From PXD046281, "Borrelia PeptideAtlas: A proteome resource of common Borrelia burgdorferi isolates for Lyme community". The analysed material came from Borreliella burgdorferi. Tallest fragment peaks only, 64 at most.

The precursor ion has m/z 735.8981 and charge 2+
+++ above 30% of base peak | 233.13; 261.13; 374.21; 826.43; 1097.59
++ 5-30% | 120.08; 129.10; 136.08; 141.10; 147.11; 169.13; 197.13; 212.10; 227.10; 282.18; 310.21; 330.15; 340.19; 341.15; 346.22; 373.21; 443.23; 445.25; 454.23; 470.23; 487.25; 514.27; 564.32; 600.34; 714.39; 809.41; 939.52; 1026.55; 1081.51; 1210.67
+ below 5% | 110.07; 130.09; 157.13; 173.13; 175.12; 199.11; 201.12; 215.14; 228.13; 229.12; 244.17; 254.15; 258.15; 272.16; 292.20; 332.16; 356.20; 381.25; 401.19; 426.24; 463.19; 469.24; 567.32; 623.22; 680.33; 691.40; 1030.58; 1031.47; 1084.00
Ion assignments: 129.10 -> y1-H2O, 130.09 -> y1-NH3, 147.11 -> y1, 173.13 -> int(SI-CO), 197.13 -> b2-CH4SO, 199.11 -> int(PE-CO), 201.12 -> int(SI), 212.10 -> int(NP), 227.10 -> int(PE), 228.13 -> int(IN), 233.13 -> a2, 254.15 -> int(IAS-H2O), 258.15 -> y2-H2O, 261.13 -> b2, 272.16 -> int(IAS), 310.21 -> b3-CH4SO, 340.19 -> int(IPE), 341.15 -> int(NPE), 346.22 -> a3, 356.20 -> b3-H2O, 373.21 -> y3, 374.21 -> b3, 381.25 -> b4-CH4SO, 445.25 -> b4, 454.23 -> int(PEIN), 469.24 -> y4-H2O, 470.23 -> y4-NH3, 487.25 -> y4, 514.27 -> b5-H2O, 600.34 -> y5, 680.33 -> int(PEINPE), 809.41 -> y7-NH3, 826.43 -> y7, 939.52 -> y8, 1026.55 -> y9, 1097.59 -> y10, 1210.67 -> y11
Proposed peptides: {"M(ox)LIASIPEINPEK": "99%"}
Chemical formula: C65H111N15O21S | Error: +1.1 ppm | Explained intensity: 83% | Observed mass: 1469.782 Da